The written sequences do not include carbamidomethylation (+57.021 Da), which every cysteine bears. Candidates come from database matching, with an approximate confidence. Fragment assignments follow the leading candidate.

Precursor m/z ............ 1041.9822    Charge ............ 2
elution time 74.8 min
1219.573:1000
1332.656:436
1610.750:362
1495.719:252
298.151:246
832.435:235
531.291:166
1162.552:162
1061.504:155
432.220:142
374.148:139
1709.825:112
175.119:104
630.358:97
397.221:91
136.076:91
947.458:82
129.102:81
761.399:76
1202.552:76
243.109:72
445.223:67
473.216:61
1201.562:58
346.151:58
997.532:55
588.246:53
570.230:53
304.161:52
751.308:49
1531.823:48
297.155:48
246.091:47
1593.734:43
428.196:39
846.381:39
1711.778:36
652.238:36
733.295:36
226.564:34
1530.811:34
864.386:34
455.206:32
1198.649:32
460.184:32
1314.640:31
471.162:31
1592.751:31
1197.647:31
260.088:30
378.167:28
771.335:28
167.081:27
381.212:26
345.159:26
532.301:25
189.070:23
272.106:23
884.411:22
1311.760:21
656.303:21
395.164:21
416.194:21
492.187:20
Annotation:
- 175.119: y1 +R
- 304.161: y2 +E
- 432.220: y3 +Q
- 531.291: y4 +V
- 630.358: y5 +V
- 761.399: y6 +M
- 832.435: y7 +A
- 947.458: y8 +D
- 1061.504: y9 +N
- 1162.552: y10 +T
- 1219.573: y11 +G
- 1332.656: y12 +L
- 1495.719: y13 +Y
- 1610.750: y14 +D
- 1709.825: y15 +V
- 243.109: b4
- 374.148: b5 +M
- 473.216: b6 +V
- 588.246: b7 +D
- 751.308: b8 +Y
- 864.386: b9 +L
- 1201.562: y11-H2O
- 1202.552: y11-NH3
- 1314.640: y12-H2O
- 1592.751: y14-H2O
- 1593.734: y14-NH3
- 455.206: b6-H2O
- 570.230: b7-H2O
- 733.295: b8-H2O
- 846.381: b9-H2O
- 445.223: a6
- 189.070: int. GM
- 246.091: int. GGM
- 345.159: int. GGMV
- 378.167: int. VDY
- 136.076: imm. Y
Top candidate: GAGGMVDYLGTNDAMVVQER
Assignment confidence: 0.99
Modified residues: none | Molecular formula: C86H139N25O31S2 | Explained intensity: 79% | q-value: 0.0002 | Protein match: Probable butyrate kinase (buk, H9UAE4) | Location: 242-261 | Neutral mass: 2081.950 Da

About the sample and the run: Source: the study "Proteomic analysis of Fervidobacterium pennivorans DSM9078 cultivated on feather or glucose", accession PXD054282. Source organism: Fervidobacterium pennivorans DSM 9078. Conditions of this sample: strain: DSM 9078; genome: CP003260. The digestion used trypsin. Recorded on Orbitrap Exploris 480.